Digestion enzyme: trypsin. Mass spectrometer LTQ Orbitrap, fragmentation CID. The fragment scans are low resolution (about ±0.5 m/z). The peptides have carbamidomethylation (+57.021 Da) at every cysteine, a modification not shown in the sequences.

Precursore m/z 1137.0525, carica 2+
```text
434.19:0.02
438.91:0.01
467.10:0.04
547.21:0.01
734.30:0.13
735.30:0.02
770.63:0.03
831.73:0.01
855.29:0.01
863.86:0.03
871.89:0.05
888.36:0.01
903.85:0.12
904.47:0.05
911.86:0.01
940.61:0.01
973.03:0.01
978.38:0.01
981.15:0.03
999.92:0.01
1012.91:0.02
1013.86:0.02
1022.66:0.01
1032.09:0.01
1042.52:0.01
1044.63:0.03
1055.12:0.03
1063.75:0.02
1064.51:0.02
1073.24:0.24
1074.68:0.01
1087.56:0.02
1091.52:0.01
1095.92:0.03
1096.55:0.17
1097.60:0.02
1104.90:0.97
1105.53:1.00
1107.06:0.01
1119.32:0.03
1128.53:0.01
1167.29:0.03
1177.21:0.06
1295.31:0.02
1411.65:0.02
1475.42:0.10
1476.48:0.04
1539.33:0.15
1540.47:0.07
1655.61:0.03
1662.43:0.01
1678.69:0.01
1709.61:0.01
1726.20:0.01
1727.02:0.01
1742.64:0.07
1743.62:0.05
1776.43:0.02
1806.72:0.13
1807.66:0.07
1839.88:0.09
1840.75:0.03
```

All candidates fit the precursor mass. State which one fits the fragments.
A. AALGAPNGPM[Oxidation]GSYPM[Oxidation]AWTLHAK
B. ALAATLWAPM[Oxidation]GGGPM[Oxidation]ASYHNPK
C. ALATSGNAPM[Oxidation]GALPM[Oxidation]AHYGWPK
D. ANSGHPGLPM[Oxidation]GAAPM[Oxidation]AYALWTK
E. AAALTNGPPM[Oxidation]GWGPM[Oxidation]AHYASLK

(D)

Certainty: almost certain
Explained peaks:
434.19 → y3
467.10 → b5
734.30 → b8
735.30 → b8 13C
863.86 → b18++
903.85 → y17++
1044.63 → y20++
1096.55 → y9
1097.60 → y9 13C
1167.29 → y10
1177.21 → b13
1475.42 → b16-NH3
1476.48 → b16-NH3 13C
1539.33 → y14
1540.47 → y14 13C
1655.61 → b17
1806.72 → y17
1807.66 → y17 13C
1839.88 → b19
1840.75 → b19 13C